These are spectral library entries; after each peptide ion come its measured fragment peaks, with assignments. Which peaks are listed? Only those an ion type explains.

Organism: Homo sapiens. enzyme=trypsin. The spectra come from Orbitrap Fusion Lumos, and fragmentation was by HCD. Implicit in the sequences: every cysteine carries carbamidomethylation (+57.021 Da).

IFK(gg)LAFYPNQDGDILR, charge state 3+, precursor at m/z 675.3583
175.119 11 (y1)
212.103 22 (int(PN))
219.113 7 (int(AF))
233.165 21 (a2)
261.159 5 (b2)
288.202 12 (y2)
332.194 7 (int(LAF))
356.229 5 (int(K(gg)L))
401.287 22 (y3)
427.269 6 (int(K(gg)LA))
455.187 12 (int(PNQD))
503.297 15 (b3)
505.750 21 (y9-NH3++)
514.264 71 (y9++)
573.337 43 (y5)
587.287 9 (y10-NH3++)
595.794 17 (y10++)
616.381 7 (b4)
687.418 6 (b5)
688.364 46 (y6)
798.410 7 (y7-H2O)
799.395 8 (y7-NH3)
816.424 33 (y7)
834.489 24 (b6)
913.450 12 (y8-NH3)
930.465 52 (y8)
979.538 8 (b7-H2O)
997.554 27 (b7)
1010.491 24 (y9-NH3)
1027.518 100 (y9)
1190.586 12 (y10)
1337.639 8 (y11)
1408.694 6 (y12)
ID confidence: firm, 99%